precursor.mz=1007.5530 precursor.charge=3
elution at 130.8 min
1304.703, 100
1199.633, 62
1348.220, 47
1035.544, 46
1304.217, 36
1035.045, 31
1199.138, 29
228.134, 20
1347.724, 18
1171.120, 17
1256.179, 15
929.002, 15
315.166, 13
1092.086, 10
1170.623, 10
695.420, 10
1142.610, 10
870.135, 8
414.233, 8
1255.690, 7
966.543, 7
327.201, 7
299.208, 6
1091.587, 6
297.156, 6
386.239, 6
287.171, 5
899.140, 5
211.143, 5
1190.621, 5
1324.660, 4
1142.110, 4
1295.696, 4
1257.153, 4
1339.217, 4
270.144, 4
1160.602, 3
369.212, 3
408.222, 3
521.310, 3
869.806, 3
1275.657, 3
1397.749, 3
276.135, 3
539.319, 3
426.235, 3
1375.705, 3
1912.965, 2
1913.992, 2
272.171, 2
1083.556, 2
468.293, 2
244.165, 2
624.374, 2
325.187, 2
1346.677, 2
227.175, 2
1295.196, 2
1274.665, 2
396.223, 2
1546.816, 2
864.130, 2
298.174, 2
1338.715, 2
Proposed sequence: GGLVSPIGGTIPDLSWYILDRDLNPVPR (good)
Modified residues: none; Calculated monoisotopic mass: 3019.6131 Da; Intensity explained: 68%; Backbone bonds with an ion: 14 of 27; Protein match: Pyoverdine synthetase D (pvdD, Q9I182); Taxon: Pseudomonas aeruginosa
Fragment ions:
272.171 y(2) +PR
468.293 y(4) +PV
695.420 y(6) +LN
966.543 y(8) +RD
929.002 y(15)^2
1035.045 y(17)^2 +PD
1091.587 y(18)^2 +I
1142.110 y(19)^2 +T
1170.623 y(20)^2 +G
1199.138 y(21)^2 +G
1255.690 y(22)^2 +I
1304.217 y(23)^2 +P
1347.724 y(24)^2 +S
228.134 b(3) +GGL
327.201 b(4) +V
414.233 b(5) +S
624.374 b(7) +PI
1190.621 y(21)-17^2
1295.196 y(23)-18^2
1295.696 y(23)-17^2
1338.715 y(24)-18^2
1339.217 y(24)-17^2
396.223 b(5)-18
299.208 a(4)
386.239 a(5)
298.174 int. SPI
325.187 int. LNP
369.212 int. GTIP
408.222 int. NPVP
426.235 int. PIGGT
539.319 int. PIGGTI
1035.544 y(17)^2 M+1
1092.086 y(18)^2 M+1
1142.610 y(19)^2 M+1
1171.120 y(20)^2 M+1
1199.633 y(21)^2 M+1
1348.220 y(24)^2 M+1

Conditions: The analysed material came from Pseudomonas aeruginosa PAO1. Sample details: strain: PAO1; material: cell lysate; medium: iron-starvation medium. Cleaved with trypsin. Measured on Q Exactive.